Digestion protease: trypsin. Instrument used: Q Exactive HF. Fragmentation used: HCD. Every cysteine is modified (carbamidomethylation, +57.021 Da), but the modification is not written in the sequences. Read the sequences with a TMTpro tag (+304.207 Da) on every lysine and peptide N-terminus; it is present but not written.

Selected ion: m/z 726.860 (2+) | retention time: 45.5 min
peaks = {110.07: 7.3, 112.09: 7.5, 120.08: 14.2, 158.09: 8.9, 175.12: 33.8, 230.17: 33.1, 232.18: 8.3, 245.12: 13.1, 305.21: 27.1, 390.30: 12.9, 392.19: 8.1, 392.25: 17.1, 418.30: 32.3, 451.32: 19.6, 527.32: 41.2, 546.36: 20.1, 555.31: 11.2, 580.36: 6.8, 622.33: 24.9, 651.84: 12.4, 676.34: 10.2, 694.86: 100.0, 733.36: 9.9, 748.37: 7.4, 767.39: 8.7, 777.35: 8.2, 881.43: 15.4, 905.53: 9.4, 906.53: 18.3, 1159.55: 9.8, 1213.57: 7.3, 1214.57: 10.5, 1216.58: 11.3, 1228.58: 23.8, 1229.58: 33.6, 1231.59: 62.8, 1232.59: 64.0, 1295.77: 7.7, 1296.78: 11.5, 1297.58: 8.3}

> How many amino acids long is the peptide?
Its length is 9 residues.

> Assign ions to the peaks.
112.09 [immonium R-NH3] | 120.08 [immonium F] | 158.09 [y1-NH3] | 175.12 [y1] | 245.12 [y2-NH3] | 305.21 [cleaved tag] | 392.19 [y3-NH3] | 392.25 [b1] | 527.32 [a2] | 555.31 [b2] | 622.33 [y5] | 694.86 [parent-CH4SO++] | 733.36 [y6-H2O] | 767.39 [b4-CH4SO] | 881.43 [b5-CH4SO]

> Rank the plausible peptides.
SYM(+15.99)ENVFSR (prob. 0.99)

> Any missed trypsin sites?
No missed sites.